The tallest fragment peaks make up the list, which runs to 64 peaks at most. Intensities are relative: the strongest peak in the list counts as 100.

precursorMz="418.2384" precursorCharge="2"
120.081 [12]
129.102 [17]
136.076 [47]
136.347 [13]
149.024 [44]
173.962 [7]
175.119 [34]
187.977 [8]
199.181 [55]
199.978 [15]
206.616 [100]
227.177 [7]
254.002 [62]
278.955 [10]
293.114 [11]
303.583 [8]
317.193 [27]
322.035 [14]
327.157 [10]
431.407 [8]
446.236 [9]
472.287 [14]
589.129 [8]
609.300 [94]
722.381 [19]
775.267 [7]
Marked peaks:
| m/z | ion |
|---|---|
| 175.119 | y1 |
| 317.193 | y3 |
| 446.236 | y4 |
| 609.300 | y5 |
| 722.381 | y6 |
| 227.177 | b2 |
| 199.181 | a2 |
| 293.114 | int. YE |
| 136.076 | imm Y |
Top candidate: ILYEAAR 99%
Precursor error: +2.7 ppm
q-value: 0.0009
Species: Pyrococcus furiosus
Precursor neutral mass: 834.462 Da

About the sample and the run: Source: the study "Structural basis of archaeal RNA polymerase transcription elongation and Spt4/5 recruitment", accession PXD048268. The biological source of the sample is Pyrococcus furiosus. Sample conditions: material: His-tag affinity eluate from cell lysate; genotype: His-tagged rpoD (RNA polymerase subunit D); treatment: pulldown bait: His-tagged RNA polymerase; time: 12 hours growth; medium: half-strength SME with yeast extract, peptone, pyruvate; setting: 95 °C, anaerobic. For digestion, trypsin was used. Instrument for these spectra: Q Exactive HF.